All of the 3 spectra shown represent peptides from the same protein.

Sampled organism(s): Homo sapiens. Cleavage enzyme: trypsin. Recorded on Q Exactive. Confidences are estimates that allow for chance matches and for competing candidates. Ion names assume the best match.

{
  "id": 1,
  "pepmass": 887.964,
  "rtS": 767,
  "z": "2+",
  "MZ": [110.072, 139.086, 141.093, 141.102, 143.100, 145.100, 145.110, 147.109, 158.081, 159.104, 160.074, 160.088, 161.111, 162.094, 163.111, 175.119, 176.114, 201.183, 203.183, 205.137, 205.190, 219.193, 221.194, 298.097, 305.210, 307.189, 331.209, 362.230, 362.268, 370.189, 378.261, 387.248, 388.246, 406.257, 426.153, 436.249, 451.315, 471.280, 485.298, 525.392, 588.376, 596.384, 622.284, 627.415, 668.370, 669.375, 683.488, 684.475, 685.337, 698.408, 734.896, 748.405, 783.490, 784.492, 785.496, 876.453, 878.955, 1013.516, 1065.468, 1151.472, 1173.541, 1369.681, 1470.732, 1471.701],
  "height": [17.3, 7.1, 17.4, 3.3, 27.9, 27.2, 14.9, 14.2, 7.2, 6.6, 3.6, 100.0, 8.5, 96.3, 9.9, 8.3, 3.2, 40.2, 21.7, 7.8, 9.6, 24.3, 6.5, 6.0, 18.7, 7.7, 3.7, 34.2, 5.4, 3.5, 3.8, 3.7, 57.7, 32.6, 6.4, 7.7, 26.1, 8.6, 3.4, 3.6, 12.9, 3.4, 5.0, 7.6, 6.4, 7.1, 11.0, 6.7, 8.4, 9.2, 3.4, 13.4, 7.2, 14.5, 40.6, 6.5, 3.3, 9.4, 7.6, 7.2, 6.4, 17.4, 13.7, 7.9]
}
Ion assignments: [(451.315, "y1 +K[+304.2054]"), (588.376, "y2 +H"), (748.405, "y3 +C[+57.0215]"), (876.453, "y4 +Q"), (1013.516, "y5 +H"), (1173.541, "y6 +C[+57.0215]"), (1369.681, "y8 +PV"), (685.337, "y8++"), (406.257, "b1 +[+304.2054]-T"), (485.298, "b2-H2O"), (378.261, "a1"), (878.955, "prec-H2O++"), (110.072, "imm. H"), (305.210, "cleaved tag")]
Proposed peptides:
  [+304.2054]-TPVC[+57.0215]HQC[+57.0215]HK[+304.2054] [secure, 99%]

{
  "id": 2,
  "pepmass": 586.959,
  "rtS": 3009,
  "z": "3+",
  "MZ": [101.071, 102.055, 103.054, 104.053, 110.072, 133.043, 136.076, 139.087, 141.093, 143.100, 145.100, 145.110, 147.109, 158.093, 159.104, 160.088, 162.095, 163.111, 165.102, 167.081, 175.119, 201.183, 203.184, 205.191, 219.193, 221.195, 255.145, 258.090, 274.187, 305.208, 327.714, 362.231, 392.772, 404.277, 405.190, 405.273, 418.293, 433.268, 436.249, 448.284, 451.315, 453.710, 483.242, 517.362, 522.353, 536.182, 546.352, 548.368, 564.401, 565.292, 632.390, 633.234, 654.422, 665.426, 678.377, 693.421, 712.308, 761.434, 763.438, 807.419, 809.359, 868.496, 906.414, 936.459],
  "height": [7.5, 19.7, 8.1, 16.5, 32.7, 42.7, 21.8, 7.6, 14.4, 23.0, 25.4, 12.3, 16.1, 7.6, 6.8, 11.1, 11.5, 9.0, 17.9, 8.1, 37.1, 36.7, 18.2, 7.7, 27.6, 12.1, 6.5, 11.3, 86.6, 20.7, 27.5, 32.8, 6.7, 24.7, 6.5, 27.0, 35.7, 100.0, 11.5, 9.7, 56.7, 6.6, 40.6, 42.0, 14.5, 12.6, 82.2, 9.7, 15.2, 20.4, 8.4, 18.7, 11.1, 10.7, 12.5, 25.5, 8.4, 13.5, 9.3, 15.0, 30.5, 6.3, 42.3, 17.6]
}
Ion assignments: [(175.119, "y1 +R"), (274.187, "y2 +V"), (712.308, "y5 +C[+57.0215]YD"), (809.359, "y6 +P"), (906.414, "y7 +P"), (453.710, "y7++"), (362.231, "b1 +[+304.2054]-G"), (433.268, "b2 +A"), (546.352, "b3 +I"), (693.421, "b4 +F"), (158.093, "y1-NH3"), (405.273, "a2"), (665.426, "a4"), (536.182, "internal PC[+57.0215]YD"), (633.234, "internal PPC[+57.0215]YD"), (133.043, "imm. C(cam)"), (136.076, "imm. Y")]
Proposed peptides:
  [+304.2054]-GAIFC[+57.0215]PPC[+57.0215]YDVR [secure, 99%]

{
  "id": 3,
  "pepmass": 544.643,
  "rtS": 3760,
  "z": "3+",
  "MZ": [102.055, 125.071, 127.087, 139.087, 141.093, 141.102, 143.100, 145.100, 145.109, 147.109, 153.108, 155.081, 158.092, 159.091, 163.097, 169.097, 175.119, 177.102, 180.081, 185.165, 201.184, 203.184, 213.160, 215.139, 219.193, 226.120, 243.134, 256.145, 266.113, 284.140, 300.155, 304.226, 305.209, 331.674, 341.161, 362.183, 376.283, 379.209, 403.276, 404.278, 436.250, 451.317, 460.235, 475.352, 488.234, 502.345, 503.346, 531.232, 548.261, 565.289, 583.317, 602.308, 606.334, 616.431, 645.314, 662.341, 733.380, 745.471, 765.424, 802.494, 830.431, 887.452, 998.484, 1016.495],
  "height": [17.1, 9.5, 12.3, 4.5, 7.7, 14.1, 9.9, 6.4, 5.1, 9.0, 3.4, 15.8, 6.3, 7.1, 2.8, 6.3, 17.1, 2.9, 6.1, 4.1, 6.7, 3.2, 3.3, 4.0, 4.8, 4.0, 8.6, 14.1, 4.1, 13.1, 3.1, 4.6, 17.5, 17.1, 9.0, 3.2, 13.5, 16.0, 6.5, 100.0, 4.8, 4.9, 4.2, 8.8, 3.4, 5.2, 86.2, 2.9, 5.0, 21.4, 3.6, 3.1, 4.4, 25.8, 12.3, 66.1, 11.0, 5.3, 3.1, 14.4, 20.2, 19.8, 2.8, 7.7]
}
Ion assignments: [(175.119, "y1 +R"), (379.209, "y3 +GF"), (565.289, "y4 +W"), (662.341, "y5 +P"), (331.674, "y5++"), (733.380, "y6 +A"), (830.431, "y7 +P"), (887.452, "y8 +G"), (1016.495, "y9 +E"), (404.278, "b1 +[+304.2054]-V"), (503.346, "b2 +V"), (616.431, "b3 +L"), (745.471, "b4 +E"), (802.494, "b5 +G"), (158.092, "y1-NH3"), (362.183, "y3-NH3"), (548.261, "y4-NH3"), (645.314, "y5-NH3"), (998.484, "y9-H2O"), (376.283, "a1"), (475.352, "a2"), (127.087, "internal GP-CO"), (141.102, "internal PA-CO"), (155.081, "internal GP"), (169.097, "internal PA"), (185.165, "internal VL-CO"), (213.160, "internal VL"), (215.139, "internal LE-CO"), (226.120, "internal GPA"), (243.134, "internal LE"), (256.145, "internal PW-CO"), (284.140, "internal PW"), (300.155, "internal LEG"), (341.161, "internal PWG"), (102.055, "imm. E"), (159.091, "imm. W")]
Proposed peptides:
  [+304.2054]-VVLEGPAPWGFR [secure, 99%]

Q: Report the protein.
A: PDZ and LIM domain protein 7 (PDLIM7, Q9NR12).

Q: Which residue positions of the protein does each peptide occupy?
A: VVLEGPAPWGFR (6-17), TPVCHQCHK (279-287), GAIFCPPCYDVR (325-336).

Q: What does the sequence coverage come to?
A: 33 of 457 amino acid residues (7%).